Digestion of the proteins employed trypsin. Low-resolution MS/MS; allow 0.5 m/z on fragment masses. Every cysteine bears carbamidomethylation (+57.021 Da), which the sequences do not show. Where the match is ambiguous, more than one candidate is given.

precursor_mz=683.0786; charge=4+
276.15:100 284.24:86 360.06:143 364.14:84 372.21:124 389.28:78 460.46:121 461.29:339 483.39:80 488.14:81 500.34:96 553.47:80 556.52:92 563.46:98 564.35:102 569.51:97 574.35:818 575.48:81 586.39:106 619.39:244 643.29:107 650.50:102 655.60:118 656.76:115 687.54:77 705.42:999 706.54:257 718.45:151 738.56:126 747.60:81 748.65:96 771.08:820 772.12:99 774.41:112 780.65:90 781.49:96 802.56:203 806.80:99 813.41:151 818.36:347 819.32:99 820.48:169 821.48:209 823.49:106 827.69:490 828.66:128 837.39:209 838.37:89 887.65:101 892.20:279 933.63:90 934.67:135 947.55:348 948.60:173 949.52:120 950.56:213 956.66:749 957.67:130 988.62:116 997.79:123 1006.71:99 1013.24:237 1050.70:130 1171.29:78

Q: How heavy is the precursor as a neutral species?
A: 2728.285 Da, the result of (m/z minus 1.00728) times 4.

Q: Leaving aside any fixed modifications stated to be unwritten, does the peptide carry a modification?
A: No, there is none to report.

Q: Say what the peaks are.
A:
- 276.15: y2 +EK
- 389.28: y3 +L
- 460.46: y4 +A
- 574.35: y5 +N
- 705.42: y6 +M
- 818.36: y7 +L
- 947.55: y8 +E
- 1006.71: y17^2+
- 488.14: b4
- 619.39: b5 +M
- 718.45: b6 +V
- 771.08: b13^2+
- 827.69: b14^2+ +I
- 956.66: b16^2+ +EE
- 1013.24: b17^2+ +L
- 1171.29: b20^2+ +MNA
- 687.54: y6-H2O
- 650.50: b11^2+ or y11-H2O^2+
- 892.20: y15^2+ or b15^2+
- 575.48: y5 M+1
- 706.54: y6 M+1
- 819.32: y7 M+1
- 948.60: y8 M+1

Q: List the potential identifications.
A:
#1 REDSMVDNSQHLQIEELMNALEK: 99%

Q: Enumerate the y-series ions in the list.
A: y2, y3, y4, y5, y6, y7, y8 and y17.